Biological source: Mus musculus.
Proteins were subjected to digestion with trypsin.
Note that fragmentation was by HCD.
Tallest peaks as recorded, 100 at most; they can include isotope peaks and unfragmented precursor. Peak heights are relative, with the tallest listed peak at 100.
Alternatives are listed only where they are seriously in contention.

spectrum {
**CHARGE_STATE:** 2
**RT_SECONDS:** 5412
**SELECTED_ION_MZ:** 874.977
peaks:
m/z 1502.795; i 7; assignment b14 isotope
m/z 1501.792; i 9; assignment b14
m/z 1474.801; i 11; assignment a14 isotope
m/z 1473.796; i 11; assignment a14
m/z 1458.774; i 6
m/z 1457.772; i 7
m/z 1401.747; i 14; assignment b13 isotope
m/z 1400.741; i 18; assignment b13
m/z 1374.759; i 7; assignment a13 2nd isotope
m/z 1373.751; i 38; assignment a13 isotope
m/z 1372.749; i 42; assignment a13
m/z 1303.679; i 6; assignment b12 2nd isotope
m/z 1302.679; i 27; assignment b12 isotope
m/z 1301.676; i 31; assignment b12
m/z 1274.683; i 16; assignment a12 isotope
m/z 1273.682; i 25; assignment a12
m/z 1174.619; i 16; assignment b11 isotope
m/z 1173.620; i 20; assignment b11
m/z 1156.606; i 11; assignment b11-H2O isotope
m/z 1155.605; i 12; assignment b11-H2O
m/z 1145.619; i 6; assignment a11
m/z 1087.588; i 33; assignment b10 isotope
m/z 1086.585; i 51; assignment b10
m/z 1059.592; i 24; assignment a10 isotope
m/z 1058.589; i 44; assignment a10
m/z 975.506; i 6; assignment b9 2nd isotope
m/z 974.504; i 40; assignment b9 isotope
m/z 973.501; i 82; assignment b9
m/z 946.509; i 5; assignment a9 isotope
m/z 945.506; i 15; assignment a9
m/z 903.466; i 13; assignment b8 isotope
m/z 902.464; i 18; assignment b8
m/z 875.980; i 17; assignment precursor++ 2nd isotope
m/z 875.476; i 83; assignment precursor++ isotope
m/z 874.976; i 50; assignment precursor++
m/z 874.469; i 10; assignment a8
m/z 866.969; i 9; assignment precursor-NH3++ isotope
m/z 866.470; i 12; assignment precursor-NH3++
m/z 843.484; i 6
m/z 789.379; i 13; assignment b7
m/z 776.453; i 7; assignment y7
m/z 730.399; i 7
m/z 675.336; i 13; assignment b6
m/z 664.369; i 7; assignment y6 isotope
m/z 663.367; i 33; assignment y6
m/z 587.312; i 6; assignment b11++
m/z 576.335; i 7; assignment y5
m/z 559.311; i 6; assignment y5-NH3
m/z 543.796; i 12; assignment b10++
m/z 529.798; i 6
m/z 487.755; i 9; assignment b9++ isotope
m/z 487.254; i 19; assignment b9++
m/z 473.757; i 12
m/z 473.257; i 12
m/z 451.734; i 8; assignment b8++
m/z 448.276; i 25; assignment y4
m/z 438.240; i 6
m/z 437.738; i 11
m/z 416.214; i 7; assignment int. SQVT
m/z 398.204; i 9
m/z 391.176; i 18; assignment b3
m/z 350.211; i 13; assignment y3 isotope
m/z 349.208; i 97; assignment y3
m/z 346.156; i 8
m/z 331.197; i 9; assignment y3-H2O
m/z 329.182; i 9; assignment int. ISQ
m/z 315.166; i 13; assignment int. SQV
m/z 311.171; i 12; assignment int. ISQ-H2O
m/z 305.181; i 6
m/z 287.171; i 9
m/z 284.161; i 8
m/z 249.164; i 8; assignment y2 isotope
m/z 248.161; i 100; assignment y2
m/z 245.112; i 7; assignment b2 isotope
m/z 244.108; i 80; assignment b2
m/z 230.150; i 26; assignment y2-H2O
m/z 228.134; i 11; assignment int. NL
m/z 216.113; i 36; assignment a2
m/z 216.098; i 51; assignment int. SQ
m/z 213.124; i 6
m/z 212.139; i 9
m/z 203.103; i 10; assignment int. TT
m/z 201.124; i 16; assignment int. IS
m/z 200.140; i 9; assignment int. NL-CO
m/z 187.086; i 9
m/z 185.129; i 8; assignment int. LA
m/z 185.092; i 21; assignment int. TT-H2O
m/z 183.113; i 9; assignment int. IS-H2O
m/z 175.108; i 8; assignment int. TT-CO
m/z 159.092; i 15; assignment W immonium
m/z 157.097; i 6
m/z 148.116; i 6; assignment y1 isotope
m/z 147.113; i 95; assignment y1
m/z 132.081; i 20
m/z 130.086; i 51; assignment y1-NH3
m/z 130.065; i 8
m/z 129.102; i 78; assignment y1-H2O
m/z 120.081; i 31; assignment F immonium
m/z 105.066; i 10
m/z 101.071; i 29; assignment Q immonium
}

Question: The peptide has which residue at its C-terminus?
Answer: Lysine, i.e. K.

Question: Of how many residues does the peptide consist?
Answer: The peptide is 16 residues long.

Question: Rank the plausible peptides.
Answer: GWFAGRNLAISQVTTK
Confidence: 0.99

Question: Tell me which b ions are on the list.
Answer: b2, b3, b6, b7, b8, b9, b10, b11, b12, b13 and b14.

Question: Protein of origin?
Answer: Beta-1,4 N-acetylgalactosaminyltransferase 2 (B4galnt2, Q09199), residues 323 to 338.